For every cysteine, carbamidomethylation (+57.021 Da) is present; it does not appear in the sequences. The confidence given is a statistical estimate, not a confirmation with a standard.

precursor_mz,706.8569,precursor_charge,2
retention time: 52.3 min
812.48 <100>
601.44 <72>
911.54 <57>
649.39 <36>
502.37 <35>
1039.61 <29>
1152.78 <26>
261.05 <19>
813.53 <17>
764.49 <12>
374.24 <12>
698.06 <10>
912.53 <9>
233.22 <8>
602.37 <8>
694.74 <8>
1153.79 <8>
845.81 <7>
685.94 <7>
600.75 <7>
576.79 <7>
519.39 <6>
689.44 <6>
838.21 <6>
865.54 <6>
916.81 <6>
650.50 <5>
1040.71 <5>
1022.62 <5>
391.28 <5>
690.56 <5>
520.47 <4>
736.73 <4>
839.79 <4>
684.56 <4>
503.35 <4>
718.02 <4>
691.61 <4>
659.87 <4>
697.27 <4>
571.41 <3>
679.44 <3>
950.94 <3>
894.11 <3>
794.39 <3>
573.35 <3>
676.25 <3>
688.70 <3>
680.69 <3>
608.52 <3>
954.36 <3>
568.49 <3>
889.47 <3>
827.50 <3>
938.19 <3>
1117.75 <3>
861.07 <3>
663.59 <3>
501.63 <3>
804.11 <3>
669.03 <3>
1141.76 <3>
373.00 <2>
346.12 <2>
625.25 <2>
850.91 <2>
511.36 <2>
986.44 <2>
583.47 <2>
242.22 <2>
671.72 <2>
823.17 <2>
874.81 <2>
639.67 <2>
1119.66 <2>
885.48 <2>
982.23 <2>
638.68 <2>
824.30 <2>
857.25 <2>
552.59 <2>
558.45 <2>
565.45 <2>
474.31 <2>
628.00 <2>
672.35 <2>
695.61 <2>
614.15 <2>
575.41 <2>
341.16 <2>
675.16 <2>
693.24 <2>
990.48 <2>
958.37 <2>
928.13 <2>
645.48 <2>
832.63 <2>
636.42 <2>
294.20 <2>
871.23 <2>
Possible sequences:
1) (+26.02)-YALQVYPEEFK - 0.85
2) something else - 0.15
Modifications: an acetaldehyde adduct on the N-terminus
Calculated mass: 1411.7024 Da
Precursor error: -2.2 ppm
Intensity explained: 67%
Backbone bonds with an ion: 7 of 10
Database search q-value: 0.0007
From protein: Uncharacterized lipoprotein YcdA (ycdA, O34538)
Protein's organism: Bacillus subtilis
Measured neutral mass: 1411.699 Da
Residues the ladder does not order: Y1-A2, P7-E8, F10-K11
Annotation:
233.22 a2
261.05 b2
294.20 y2
374.24 b3
474.31 a4
502.37 b4
503.35 b4 M+1
583.47 b5-H2O
601.44 b5
602.37 b5 M+1
649.39 y5
650.50 y5 M+1
698.06 precursor-H2O++
764.49 b6
812.48 y6
813.53 y6 M+1
911.54 y7
912.53 y7 M+1
990.48 b8
1022.62 y8-NH3
1039.61 y8
1040.71 y8 M+1
1119.66 b9
1152.78 y9
1153.79 y9 M+1

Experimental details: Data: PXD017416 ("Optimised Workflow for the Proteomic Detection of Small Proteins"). Biological source: Bacillus subtilis subsp. subtilis str. 168. Recorded for this sample: strain: 168 trp+; material: cells (intracellular proteins); extract: Lys-C digest; method: LTQ Orbitrap Elite, CID. The experiment used CID for fragmentation. Low-resolution MS/MS; allow 0.5 m/z on fragment masses.